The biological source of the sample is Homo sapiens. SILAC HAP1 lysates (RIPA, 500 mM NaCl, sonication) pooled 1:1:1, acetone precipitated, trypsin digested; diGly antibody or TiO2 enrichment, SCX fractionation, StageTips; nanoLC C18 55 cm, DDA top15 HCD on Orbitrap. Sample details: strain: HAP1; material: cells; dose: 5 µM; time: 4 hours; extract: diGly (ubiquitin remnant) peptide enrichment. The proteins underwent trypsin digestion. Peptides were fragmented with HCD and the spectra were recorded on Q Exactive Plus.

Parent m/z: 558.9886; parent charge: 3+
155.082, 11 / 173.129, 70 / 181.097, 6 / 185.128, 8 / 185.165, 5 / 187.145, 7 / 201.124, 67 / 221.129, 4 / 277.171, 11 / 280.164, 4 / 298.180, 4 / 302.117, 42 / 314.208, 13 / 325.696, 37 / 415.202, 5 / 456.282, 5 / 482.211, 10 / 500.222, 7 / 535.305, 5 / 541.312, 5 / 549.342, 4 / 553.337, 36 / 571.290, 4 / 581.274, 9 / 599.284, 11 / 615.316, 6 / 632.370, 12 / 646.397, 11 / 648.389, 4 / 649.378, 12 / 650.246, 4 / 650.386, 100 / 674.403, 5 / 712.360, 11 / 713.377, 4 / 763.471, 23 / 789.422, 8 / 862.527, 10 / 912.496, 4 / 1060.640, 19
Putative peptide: TVIPGM[Oxidation]PTVIPPGLTR[Label:13C(6)15N(4)]
P(correct): 95%
Close rivals: none
Modified residues: oxidation on M6 and a heavy SILAC label on R16 | Calculated monoisotopic mass: 1673.9414 Da | Error: +1.5 ppm | Intensity explained: 77% | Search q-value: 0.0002 | Source protein: Splicing factor 1 (SF1, Q15637) | Residues the ladder does not order: T1-V2, P4-M6, P7-V9, G13-T15
Identified fragments: 650.386 (y6) | 173.129 (a2) | 201.124 (b2) | 302.117 (internal PGM[Oxidation]) | 325.696 (y6^2+) | 553.337 (y5) | 763.471 (y7) | 1060.640 (y10) | 314.208 (b3) | 632.370 (y6-H2O) | 155.082 (internal PG) | 599.284 (internal PGM[Oxidation]PTV) | 277.171 (y5^2+) | 185.128 (y1) | 615.316 (b6) | 415.202 (internal IPGM[Oxidation]) | 456.282 (y4) | 912.496 (b9)